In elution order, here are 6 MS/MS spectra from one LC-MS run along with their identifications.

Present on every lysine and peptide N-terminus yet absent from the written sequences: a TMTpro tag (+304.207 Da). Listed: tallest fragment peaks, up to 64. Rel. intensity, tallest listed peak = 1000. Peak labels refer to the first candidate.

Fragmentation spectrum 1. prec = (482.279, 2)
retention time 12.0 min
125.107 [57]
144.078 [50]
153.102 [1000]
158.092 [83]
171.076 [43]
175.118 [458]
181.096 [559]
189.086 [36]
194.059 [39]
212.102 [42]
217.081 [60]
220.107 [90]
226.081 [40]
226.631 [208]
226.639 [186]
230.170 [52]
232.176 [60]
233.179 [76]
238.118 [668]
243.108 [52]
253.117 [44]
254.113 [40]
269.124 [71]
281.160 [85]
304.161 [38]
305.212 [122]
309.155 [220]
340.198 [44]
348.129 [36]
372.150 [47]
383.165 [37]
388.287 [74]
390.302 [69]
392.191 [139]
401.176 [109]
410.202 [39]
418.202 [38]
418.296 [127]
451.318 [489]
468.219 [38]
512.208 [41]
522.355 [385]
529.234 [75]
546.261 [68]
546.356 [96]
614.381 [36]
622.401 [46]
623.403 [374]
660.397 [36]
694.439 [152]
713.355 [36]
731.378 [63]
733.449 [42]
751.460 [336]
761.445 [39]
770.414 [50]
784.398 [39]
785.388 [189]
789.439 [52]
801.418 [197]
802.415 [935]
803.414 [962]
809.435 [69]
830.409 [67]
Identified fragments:
m/z 158.092: y1-NH3
m/z 175.118: y1
m/z 238.118: y5²⁺
m/z 304.161: y2
m/z 305.212: tag ion
m/z 390.302: a1
m/z 401.176: y4-NH3
m/z 418.202: y4
m/z 418.296: b1
m/z 529.234: y6-NH3
m/z 546.261: y6
m/z 546.356: b3
m/z 660.397: b5
m/z 761.445: a6
m/z 789.439: b6
Call: LAGGGER
How sure: good, 85%
Backbone bonds with an ion: 5 of 6 | Protein match: GATA binding protein 1 (Gata1, B1AUB4)

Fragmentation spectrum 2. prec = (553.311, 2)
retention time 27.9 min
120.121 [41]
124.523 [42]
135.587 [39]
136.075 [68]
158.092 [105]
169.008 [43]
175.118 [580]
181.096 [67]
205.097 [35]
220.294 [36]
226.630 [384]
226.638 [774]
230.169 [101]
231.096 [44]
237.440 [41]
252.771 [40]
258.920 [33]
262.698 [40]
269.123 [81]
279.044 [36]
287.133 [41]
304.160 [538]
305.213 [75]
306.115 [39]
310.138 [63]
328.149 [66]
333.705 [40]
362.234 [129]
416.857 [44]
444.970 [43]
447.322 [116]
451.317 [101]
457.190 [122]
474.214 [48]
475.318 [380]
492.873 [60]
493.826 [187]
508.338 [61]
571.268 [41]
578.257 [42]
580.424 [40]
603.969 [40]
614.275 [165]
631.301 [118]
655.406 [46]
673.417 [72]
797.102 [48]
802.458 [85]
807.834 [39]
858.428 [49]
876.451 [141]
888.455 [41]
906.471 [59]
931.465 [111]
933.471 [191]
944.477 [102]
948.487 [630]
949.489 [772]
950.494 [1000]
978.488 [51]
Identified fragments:
m/z 158.092: y1-NH3
m/z 175.118: y1
m/z 287.133: y2-NH3
m/z 304.160: y2
m/z 305.213: tag ion
m/z 310.138: int. PTE-H2O
m/z 328.149: int. PTE
m/z 362.234: b1
m/z 447.322: a2
m/z 457.190: int. PTEE
m/z 475.318: b2
m/z 614.275: y5-NH3
m/z 631.301: y5
m/z 655.406: b4-H2O
m/z 673.417: b4
m/z 802.458: b5
Call: GLPTEER
How sure: good, 90%
Backbone bonds with an ion: 5 of 6 | Protein match: PDZ domain-containing protein 8 (Pdzd8, B9EJ80)

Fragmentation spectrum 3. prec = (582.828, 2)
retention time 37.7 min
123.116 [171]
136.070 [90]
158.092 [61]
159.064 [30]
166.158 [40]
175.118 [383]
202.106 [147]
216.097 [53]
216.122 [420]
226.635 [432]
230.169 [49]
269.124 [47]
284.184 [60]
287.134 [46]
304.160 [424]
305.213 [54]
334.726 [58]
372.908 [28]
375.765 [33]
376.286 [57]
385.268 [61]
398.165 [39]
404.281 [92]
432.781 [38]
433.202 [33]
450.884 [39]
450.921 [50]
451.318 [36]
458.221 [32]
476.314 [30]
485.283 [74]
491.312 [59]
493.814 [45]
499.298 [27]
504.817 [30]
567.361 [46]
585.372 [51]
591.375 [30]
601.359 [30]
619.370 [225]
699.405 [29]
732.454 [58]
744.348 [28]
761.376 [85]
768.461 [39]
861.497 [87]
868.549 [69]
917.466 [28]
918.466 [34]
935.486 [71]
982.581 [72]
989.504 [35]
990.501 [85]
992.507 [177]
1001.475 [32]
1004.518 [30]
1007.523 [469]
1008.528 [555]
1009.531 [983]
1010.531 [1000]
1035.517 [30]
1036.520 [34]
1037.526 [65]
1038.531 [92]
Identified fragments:
m/z 158.092: y1-NH3
m/z 175.118: y1
m/z 287.134: y2-NH3
m/z 304.160: y2
m/z 305.213: tag ion
m/z 376.286: a1
m/z 404.281: b1
m/z 433.202: y3
m/z 458.221: int. QSLE
m/z 591.375: a3
m/z 601.359: b3-H2O
m/z 619.370: b3
m/z 732.454: b4
m/z 744.348: y6-NH3
m/z 761.376: y6
m/z 861.497: b5
Call: VQSLEER
How sure: good, 90%
Backbone bonds with an ion: 5 of 6 | Protein match: EMILIN-3 (Emilin3, P59900)

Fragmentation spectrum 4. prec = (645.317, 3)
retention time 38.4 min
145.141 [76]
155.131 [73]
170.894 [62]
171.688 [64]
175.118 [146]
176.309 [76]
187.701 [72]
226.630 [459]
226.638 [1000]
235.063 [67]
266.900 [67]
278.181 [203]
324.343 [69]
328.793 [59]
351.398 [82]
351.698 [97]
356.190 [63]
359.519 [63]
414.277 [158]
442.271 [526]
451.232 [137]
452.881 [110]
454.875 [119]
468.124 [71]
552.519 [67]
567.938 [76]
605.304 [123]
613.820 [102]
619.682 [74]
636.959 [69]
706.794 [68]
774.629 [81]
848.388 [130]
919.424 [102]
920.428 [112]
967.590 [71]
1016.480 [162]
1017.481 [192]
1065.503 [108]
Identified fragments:
m/z 175.118: y1
m/z 278.181: b2²⁺
m/z 351.698: b3²⁺
m/z 356.190: y3-NH3
m/z 414.277: a1
m/z 442.271: b1
m/z 605.304: y5
m/z 848.388: y7
m/z 919.424: y8
m/z 920.428: y8 iso1
m/z 1016.480: y9
m/z 1017.481: y9 iso1
Call: HLM(ox)ESPANEMTPTR
How sure: firm, 98%
Backbone bonds with an ion: 8 of 13 | Protein match: Cytosol aminopeptidase (Lap3, Q9CPY7)

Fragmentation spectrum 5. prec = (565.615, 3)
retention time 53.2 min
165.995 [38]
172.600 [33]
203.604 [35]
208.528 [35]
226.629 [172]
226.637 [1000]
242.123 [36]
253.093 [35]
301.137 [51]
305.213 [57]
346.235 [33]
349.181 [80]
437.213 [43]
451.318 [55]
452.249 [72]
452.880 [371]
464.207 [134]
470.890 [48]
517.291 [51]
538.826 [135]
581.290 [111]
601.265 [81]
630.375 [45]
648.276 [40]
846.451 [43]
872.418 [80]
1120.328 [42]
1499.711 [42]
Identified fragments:
m/z 301.137: y5²⁺
m/z 305.213: tag ion
m/z 349.181: y3
m/z 437.213: int. ALHD
m/z 452.249: b1
m/z 464.207: y4
m/z 517.291: b2-CH4SO
m/z 581.290: b2
m/z 601.265: y5
m/z 630.375: b3-CH4SO
m/z 846.451: b5-CH4SO
m/z 872.418: y8
Call: M(ox)ELESALHDSSR
How sure: good, 95%
Backbone bonds with an ion: 6 of 11 | Protein match: Glypican-1 (Gpc1, Q9QZF2)

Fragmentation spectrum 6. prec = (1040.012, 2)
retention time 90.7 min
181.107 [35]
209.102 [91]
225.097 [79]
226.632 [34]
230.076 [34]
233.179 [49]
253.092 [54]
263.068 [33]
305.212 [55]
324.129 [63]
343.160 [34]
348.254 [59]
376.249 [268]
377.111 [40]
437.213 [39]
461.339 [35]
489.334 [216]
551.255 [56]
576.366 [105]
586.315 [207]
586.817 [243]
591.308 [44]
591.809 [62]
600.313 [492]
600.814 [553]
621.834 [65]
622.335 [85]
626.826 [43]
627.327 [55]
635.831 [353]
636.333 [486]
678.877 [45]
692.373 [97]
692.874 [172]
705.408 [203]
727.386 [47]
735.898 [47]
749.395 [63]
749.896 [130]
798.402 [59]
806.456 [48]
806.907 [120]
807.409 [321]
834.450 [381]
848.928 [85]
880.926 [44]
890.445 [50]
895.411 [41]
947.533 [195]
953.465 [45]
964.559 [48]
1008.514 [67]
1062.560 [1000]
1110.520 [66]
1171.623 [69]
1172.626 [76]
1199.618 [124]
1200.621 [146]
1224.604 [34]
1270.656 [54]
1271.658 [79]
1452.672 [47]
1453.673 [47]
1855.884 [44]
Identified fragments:
m/z 181.107: int. HA-CO
m/z 209.102: int. HA
m/z 225.097: int. DH-CO
m/z 230.076: int. ND
m/z 253.092: int. DH
m/z 263.068: int. DM(ox)
m/z 305.212: tag ion
m/z 324.129: int. DHA
m/z 343.160: int. LND
m/z 348.254: a1
m/z 376.249: b1
m/z 377.111: int. NDM(ox)
m/z 437.213: int. LDHA
m/z 461.339: a2
m/z 489.334: b2
m/z 576.366: b3
m/z 591.308: b8-H2O²⁺
m/z 591.809: b8-H2O²⁺ iso1
m/z 600.313: b8²⁺
m/z 600.814: b8²⁺ iso1
m/z 626.826: b9-H2O²⁺
m/z 627.327: b9-H2O²⁺ iso1
m/z 635.831: b9²⁺
m/z 636.333: b9²⁺ iso1
m/z 692.373: b10²⁺
m/z 705.408: b4
m/z 749.395: b11²⁺
m/z 798.402: b12-NH3²⁺
m/z 806.456: a5
m/z 806.907: b12²⁺
m/z 834.450: b5
m/z 947.533: b6
m/z 953.465: y9-CH4SO
m/z 1062.560: b7
m/z 1171.623: a8
m/z 1172.626: a8 iso1
m/z 1199.618: b8
m/z 1200.621: b8 iso1
m/z 1270.656: b9
m/z 1271.658: b9 iso1
Call: AISEELDHALNDM(ox)TSI
How sure: firm, 99%
Backbone bonds with an ion: 12 of 15 | Protein match: Tropomyosin alpha-1 chain (Tpm1, P58771)

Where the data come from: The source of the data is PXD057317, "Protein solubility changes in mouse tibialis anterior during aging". Species of origin: Mus musculus. Conditions of this sample: material: tibialis anterior muscle; fraction: 42. Protease for the digest: trypsin. Instrument: Orbitrap Exploris 480 (fragmentation by HCD).